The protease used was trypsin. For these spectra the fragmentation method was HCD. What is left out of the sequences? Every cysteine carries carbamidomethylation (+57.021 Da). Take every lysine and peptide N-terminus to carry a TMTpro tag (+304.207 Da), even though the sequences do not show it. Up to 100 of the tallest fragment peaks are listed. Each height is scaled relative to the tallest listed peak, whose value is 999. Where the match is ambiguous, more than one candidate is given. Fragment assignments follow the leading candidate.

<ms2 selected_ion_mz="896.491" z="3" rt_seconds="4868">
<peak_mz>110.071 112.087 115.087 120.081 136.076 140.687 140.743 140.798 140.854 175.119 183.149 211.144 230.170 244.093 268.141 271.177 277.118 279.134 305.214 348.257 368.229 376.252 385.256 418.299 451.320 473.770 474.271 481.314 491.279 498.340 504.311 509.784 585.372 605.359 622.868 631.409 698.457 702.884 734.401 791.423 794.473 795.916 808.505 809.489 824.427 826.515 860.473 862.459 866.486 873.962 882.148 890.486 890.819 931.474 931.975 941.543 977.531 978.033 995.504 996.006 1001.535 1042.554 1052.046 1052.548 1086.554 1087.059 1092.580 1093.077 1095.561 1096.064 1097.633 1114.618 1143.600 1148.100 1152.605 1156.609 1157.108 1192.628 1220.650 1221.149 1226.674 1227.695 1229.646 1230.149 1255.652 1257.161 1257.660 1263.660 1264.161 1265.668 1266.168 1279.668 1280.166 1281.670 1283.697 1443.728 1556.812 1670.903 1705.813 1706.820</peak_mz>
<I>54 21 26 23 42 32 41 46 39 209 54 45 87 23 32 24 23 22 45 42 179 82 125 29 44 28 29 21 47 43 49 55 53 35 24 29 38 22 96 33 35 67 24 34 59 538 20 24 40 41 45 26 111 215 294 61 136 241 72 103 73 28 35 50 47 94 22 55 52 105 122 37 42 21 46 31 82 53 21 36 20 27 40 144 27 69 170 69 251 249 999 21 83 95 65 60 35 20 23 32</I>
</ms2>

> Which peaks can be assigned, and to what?
175.119 [y1 +R] | 385.256 [y3 +PL] | 498.340 [y4 +L] | 585.372 [y5 +S] | 698.457 [y6 +L] | 826.515 [y7 +Q] | 941.543 [y8 +D] | 1097.633 [y10 +GV] | 1226.674 [y11 +E] | 1283.697 [y12 +G] | 1443.728 [y13 +C] | 1556.812 [y14 +L] | 977.531 [y18^2] | 1092.580 [y20^2 +TE] | 1156.609 [y21^2 +Q] | 376.252 [b1 +A] | 504.311 [b2 +Q] | 605.359 [b3 +T] | 734.401 [b4 +E] | 791.423 [b5 +G] | 862.459 [b6 +A] | 509.784 [b7^2 +R] | 622.868 [b9^2 +IL] | 702.884 [b10^2 +C] | 795.916 [b12^2 +GE] | 824.427 [b13^2 +G] | 873.962 [b14^2 +V] | 931.474 [b15^2 +D] | 995.504 [b16^2 +Q] | 1052.046 [b17^2 +L] | 1095.561 [b18^2 +S] | 1257.161 [b21^2 +LPL] | 271.177 [y2-NH3] | 368.229 [y3-NH3] | 481.314 [y4-NH3] | 808.505 [y7-H2O] | 809.489 [y7-NH3] | 1148.100 [y21-NH3^2] | 1001.535 [b7-NH3] | 1114.618 [b8-NH3] | 1227.695 [b9-NH3] | 1086.554 [b18-H2O^2] | 1087.059 [b18-NH3^2] | 1143.600 [b19-NH3^2] | 348.257 [a1] | 890.486 [precursor-H2O^3] | 890.819 [precursor-NH3^3] | 183.149 [internal-LP-CO] | 211.144 [internal-LP] | 244.093 [internal-DQ] | 112.087 [Imm-R-NH3] | 305.214 [whole tag] | 931.975 [b15^2+i] | 978.033 [y18^2+i] | 996.006 [b16^2+i] | 1052.548 [b17^2+i] | 1093.077 [y20^2+i] | 1096.064 [b18^2+i] | 1157.108 [y21^2+i] | 1257.660 [b21^2+i]

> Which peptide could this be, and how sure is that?
AQTEGARILCGEGVDQLSLPLR
Probability correct: 99%

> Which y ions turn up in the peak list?
y1, y3, y4, y5, y6, y7, y8, y10, y11, y12, y13, y14, y18, y20 and y21.

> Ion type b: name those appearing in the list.
b1, b2, b3, b4, b5, b6, b7, b9, b10, b12, b13, b14, b15, b16, b17, b18 and b21.

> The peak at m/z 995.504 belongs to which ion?
m/z 995.504 is labelled b16^2, which refers to the first 16 residues (AQTEGARILCGEGVDQ), charge 2+.

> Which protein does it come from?
2-aminomuconic semialdehyde dehydrogenase (Aldh8a1, Q8BH00, Mus musculus), residues 345 to 366.